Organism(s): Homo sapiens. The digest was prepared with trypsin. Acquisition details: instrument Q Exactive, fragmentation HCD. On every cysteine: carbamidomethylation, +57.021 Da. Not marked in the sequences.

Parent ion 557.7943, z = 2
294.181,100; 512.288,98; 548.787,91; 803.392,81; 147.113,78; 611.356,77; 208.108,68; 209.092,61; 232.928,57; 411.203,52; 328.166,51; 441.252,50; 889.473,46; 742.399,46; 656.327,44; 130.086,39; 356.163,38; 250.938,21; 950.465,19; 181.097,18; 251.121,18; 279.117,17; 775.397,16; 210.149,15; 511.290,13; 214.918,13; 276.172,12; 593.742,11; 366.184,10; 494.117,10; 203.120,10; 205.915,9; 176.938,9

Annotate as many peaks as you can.
y1-NH3 at 130.09, y1 at 147.11, b2-H2O at 208.11, b2-NH3 at 209.09, internal-FM-CO at 251.12, y2-H2O at 276.17, internal-FM at 279.12, y2 at 294.18, b3-NH3 at 356.16, internal-AFF at 366.18, y3 at 441.25, y4 at 512.29, prec-H2O²⁺ at 548.79, y5 at 611.36, b6-H2O at 656.33, y6 at 742.40, b7-H2O at 803.39, y7 at 889.47, b8-H2O at 950.47

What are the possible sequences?
QPFMVAFFK
Estimated confidence: near certain

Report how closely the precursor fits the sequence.
Theoretical m/z = 557.7913, thus error = +5.3 ppm.

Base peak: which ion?
What appears at m/z 294.181 is y2, namely the last 2 residues (FK), charge 1+.

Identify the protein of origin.
Bone morphogenetic protein 5 (BMP5, P22003), residues 298 to 306; the same sequence is also encoded elsewhere (other genes: 2).